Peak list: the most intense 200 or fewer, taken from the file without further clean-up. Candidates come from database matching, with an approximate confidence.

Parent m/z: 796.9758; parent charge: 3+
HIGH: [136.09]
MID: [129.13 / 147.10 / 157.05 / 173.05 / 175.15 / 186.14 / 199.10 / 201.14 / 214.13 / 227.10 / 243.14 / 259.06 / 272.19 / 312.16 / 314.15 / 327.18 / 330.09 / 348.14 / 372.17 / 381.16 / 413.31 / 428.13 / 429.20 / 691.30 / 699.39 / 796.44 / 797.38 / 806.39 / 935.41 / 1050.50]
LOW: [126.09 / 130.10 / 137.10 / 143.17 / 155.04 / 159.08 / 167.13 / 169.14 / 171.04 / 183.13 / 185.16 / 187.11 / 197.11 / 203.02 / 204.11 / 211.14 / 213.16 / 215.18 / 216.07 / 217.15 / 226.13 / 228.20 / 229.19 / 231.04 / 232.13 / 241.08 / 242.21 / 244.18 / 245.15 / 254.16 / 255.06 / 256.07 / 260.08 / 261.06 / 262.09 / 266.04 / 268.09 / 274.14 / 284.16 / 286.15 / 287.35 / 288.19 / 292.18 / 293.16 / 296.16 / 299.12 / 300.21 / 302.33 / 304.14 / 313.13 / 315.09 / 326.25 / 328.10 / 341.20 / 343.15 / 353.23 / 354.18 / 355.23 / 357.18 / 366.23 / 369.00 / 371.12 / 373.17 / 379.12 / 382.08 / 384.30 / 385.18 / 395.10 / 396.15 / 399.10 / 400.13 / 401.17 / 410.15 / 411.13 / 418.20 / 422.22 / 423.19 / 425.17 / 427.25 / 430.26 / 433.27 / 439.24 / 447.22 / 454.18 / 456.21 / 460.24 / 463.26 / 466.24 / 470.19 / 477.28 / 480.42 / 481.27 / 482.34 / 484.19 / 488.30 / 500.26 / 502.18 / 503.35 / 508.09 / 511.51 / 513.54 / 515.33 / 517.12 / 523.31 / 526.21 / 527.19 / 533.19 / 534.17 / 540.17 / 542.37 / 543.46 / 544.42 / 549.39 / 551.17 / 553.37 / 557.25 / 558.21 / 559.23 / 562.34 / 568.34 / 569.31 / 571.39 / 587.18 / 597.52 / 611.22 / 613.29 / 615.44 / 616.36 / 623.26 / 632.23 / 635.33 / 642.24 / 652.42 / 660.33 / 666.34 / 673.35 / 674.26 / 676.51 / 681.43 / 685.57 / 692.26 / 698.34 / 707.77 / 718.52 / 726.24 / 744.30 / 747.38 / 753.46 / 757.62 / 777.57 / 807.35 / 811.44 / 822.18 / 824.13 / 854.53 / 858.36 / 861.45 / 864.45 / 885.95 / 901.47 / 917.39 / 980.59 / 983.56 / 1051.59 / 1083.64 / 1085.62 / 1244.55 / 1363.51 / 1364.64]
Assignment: no reliable match
Precursor neutral mass: 2387.906 Da

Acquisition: Species sampled: Mus musculus. Instrument = Orbitrap Fusion Lumos. Fragment masses are of low resolution, good to about 0.5 m/z.